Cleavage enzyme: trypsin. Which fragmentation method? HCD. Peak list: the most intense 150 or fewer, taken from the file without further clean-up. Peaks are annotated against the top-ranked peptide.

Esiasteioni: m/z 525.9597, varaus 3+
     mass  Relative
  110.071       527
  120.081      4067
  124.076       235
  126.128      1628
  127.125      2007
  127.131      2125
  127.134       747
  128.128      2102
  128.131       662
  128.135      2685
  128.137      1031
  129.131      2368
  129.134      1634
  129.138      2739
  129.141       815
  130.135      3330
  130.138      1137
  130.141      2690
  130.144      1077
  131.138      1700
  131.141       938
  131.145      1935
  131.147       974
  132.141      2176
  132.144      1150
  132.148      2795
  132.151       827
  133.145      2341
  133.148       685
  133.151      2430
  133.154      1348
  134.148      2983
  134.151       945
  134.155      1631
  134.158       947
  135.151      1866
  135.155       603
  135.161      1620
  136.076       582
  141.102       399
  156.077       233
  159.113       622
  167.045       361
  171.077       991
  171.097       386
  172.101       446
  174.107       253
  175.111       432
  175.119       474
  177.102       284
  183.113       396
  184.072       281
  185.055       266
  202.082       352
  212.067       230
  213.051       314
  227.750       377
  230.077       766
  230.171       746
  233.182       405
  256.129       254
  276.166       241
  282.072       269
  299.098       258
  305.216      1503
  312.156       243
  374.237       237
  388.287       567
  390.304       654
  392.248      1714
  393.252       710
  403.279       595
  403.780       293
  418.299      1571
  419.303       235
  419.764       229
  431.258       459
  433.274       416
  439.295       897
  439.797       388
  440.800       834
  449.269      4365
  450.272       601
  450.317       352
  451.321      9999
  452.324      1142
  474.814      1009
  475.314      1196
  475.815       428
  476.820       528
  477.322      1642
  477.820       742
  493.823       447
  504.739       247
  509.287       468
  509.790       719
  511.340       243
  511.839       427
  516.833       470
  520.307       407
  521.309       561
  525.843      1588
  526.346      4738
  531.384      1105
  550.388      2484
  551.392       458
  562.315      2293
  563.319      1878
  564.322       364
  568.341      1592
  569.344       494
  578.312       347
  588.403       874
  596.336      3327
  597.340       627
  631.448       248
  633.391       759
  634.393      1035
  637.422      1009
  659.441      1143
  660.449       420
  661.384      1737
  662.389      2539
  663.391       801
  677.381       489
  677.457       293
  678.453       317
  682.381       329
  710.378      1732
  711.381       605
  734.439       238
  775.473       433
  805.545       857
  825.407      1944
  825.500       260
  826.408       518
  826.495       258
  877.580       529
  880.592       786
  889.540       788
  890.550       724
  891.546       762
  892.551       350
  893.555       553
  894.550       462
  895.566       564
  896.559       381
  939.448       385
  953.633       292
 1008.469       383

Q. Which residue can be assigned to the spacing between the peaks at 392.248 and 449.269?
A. Observed difference: 57.021. Matching residue: glycine (G). Residue mass: 57.021.

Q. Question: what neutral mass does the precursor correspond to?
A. Computed: 1574.857 Da. Method: (m/z − 1.00728) × 3.

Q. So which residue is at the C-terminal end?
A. Lysine (K)

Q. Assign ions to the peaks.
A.
451.32,y1
550.39,y2
637.42,y3
392.25,b1
449.27,b2
596.34,b3
710.38,b4
825.41,b5
939.45,b6
734.44,y4-NH3
431.26,b2-H2O
1008.47,b7-H2O
568.34,a3
682.38,a4
184.07,int NS-H2O
202.08,int NS
230.08,int ND
120.08,immonium F
305.22,tag ion
126.13,reporter
127.13,reporter
127.13,reporter
127.13,reporter
128.13,reporter
128.13,reporter
128.14,reporter
128.14,reporter
129.13,reporter
129.13,reporter
129.14,reporter
129.14,reporter
130.14,reporter
130.14,reporter
130.14,reporter
130.14,reporter
131.14,reporter
131.14,reporter
131.15,reporter
131.15,reporter
132.14,reporter
132.14,reporter
132.15,reporter
132.15,reporter
133.15,reporter
133.15,reporter
133.15,reporter
133.15,reporter
134.15,reporter
134.15,reporter
134.16,reporter
134.16,reporter
135.15,reporter
135.16,reporter
135.16,reporter
393.25,b1 iso1
450.27,b2 iso1
452.32,y1 iso1
551.39,y2 iso1
569.34,a3 iso1
597.34,b3 iso1
711.38,b4 iso1
826.41,b5 iso1

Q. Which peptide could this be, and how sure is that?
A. [+304.2071]-SGFNDNSVK[+304.2071], secure, 99%

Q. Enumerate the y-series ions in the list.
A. y1, y2 and y3.